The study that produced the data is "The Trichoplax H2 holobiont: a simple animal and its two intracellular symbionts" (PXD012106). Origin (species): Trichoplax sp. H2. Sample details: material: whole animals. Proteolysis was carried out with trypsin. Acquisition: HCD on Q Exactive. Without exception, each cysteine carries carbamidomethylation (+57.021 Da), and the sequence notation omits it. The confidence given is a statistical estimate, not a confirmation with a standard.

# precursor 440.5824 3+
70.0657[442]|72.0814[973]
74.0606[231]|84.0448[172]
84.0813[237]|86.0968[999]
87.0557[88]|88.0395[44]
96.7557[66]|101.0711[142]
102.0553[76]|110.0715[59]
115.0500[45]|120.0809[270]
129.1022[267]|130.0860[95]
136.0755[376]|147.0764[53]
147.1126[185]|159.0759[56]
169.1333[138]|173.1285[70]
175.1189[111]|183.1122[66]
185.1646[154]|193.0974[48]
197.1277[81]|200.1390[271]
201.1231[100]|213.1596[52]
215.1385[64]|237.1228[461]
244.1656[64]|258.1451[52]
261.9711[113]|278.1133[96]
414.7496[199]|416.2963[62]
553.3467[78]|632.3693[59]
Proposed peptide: TYNLPVSEIRK [highly likely, 90%]
Modifications: none; Calculated mass: 1318.7245 Da; Precursor error: +0.7 ppm; Bonds covered: 4 of 10; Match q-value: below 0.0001; Protein match: Uncharacterized protein (TRIADDRAFT_21436, B3RNB7); Residues: 31-41; Order taken from the database: T1-L4, P5-V6, S7-E8, I9-R10
Explained peaks:
70.0657[442] <P immonium>|72.0814[973] <V immonium>
74.0606[231] <y(1)++>|84.0448[172] <E-H2O immonium>
84.0813[237] <K-NH3 immonium>|86.0968[999] <L/I immonium>
87.0557[88] <N immonium>|88.0395[44] <none>
96.7557[66] <none>|101.0711[142] <none>
102.0553[76] <E immonium>|110.0715[59] <none>
115.0500[45] <none>|120.0809[270] <none>
129.1022[267] <y(1)-H2O>|130.0860[95] <y(1)-NH3>
136.0755[376] <Y immonium>|147.0764[53] <none>
147.1126[185] <y(1)>|159.0759[56] <none>
169.1333[138] <internal PV-CO>|173.1285[70] <none>
175.1189[111] <none>|183.1122[66] <none>
185.1646[154] <none>|193.0974[48] <none>
197.1277[81] <internal PV>|200.1390[271] <y(3)-NH3++>
201.1231[100] <none>|213.1596[52] <none>
215.1385[64] <none>|237.1228[461] <a(2)>
244.1656[64] <none>|258.1451[52] <none>
261.9711[113] <none>|278.1133[96] <internal YN>
414.7496[199] <y(7)++>|416.2963[62] <y(3)>
553.3467[78] <none>|632.3693[59] <y(5)>